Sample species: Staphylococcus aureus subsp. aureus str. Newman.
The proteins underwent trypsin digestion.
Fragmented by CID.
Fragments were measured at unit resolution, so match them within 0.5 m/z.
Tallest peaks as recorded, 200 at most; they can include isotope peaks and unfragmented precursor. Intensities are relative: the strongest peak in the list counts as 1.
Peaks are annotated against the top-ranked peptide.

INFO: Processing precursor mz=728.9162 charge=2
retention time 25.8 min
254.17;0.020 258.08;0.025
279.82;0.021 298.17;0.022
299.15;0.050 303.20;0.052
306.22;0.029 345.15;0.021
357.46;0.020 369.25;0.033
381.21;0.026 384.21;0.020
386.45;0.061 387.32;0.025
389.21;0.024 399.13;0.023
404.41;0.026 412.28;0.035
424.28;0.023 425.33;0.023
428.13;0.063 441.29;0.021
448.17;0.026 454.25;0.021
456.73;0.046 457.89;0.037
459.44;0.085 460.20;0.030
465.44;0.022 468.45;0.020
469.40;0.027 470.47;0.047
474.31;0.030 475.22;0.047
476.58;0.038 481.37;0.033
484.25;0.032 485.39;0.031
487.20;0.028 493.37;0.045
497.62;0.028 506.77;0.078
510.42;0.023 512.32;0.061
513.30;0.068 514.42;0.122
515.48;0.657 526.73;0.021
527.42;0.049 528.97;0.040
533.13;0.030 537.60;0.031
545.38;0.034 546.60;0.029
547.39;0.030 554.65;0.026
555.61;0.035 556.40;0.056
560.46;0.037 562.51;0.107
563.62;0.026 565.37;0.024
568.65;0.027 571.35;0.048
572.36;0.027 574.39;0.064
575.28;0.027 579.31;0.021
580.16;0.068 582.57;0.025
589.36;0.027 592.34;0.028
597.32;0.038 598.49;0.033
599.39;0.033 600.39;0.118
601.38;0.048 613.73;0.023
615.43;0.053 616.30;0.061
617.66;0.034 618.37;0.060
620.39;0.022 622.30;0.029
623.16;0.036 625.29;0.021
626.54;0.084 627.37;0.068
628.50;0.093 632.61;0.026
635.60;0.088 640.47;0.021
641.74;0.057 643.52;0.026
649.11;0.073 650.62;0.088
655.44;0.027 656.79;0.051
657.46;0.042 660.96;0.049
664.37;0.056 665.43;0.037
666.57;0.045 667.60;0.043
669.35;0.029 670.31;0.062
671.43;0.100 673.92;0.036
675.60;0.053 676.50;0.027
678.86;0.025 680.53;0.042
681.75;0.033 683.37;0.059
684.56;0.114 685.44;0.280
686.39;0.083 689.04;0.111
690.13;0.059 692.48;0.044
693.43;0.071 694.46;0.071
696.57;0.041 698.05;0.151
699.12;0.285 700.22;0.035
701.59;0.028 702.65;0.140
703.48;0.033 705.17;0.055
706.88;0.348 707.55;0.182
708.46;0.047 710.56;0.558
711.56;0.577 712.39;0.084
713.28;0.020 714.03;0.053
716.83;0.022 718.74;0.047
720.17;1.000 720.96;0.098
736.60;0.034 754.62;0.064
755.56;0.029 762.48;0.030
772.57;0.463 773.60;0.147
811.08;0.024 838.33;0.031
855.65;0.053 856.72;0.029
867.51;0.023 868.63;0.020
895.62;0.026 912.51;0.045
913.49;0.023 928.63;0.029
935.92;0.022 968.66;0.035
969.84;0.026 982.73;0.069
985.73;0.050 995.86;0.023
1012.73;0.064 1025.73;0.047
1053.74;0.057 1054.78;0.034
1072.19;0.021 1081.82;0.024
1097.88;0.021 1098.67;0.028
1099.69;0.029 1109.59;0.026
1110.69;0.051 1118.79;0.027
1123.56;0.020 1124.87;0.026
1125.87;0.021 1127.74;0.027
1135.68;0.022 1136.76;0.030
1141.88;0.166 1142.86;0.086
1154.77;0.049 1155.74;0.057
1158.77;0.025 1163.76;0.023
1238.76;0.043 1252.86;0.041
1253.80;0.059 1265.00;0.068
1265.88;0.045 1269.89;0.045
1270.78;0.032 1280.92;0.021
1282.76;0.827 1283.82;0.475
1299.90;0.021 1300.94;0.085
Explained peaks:
m/z 303.20: y2 +KR
m/z 404.41: y3 +T
m/z 562.51: y5 +SA
m/z 772.57: y7 +PL
m/z 928.63: y8 +R
m/z 515.48: y9^2 +T
m/z 1158.77: y10 +E
m/z 299.15: b2 +(cam)-IQ
m/z 685.44: b5 +ETR
m/z 895.62: b7 +PL
m/z 1053.74: b9 +SA
m/z 1154.77: b10 +T
m/z 1282.76: b11 +K
m/z 512.32: b4-NH3
m/z 720.17: p-H2O^2
m/z 563.62: y5 iso1
m/z 686.39: b5 iso1
m/z 773.60: y7 iso1
m/z 1054.78: b9 iso1
m/z 1283.82: b11 iso1
Top candidate: (cam)-IQETRPLSATKR
Posterior probability: 0.75
Other candidates: anything else - 0.25